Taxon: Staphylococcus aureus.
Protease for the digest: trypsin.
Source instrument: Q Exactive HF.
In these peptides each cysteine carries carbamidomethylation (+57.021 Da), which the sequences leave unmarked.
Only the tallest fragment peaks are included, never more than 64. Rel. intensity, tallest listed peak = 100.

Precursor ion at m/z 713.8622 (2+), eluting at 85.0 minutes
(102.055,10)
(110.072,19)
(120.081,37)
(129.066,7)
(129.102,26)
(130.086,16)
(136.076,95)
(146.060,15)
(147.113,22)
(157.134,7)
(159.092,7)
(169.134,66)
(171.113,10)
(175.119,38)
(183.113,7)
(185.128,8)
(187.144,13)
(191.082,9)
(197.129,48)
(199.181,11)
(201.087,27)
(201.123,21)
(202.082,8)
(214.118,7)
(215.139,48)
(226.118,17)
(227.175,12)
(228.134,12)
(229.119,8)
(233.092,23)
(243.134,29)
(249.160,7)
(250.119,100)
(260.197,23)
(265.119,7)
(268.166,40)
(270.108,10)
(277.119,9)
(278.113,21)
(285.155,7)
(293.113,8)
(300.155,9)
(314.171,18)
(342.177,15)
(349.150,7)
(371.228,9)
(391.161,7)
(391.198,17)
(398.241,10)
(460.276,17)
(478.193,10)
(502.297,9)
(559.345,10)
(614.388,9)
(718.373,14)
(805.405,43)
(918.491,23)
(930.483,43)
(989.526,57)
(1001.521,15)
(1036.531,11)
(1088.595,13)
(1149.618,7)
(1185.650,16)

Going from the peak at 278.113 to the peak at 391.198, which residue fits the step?
Observed difference: 113.085. Matching residue: leucine or isoleucine (L/I). Residue mass: 113.084.

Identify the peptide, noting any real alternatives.
NYLSNFEVAEIK
Conf.: confident, 99%

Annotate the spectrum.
{"imm(E)": 102.055, "imm(F)": 120.081, "y1-H2O": 129.102, "y1-NH3": 130.086, "imm(Y)": 136.076, "y1": 147.113, "a2": 250.119, "y2": 260.197, "b2": 278.113, "EVA internal": 300.155, "AEI internal": 314.171, "SNF internal": 349.150, "y3-H2O": 371.228, "NFE internal": 391.161, "b3": 391.198, "y4": 460.276, "SNFE internal": 478.193, "y5": 559.345, "y9": 1036.531, "y10": 1149.618}

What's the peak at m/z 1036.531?
m/z 1036.531 is due to y9, that is, the last 9 residues (SNFEVAEIK), charge 1+.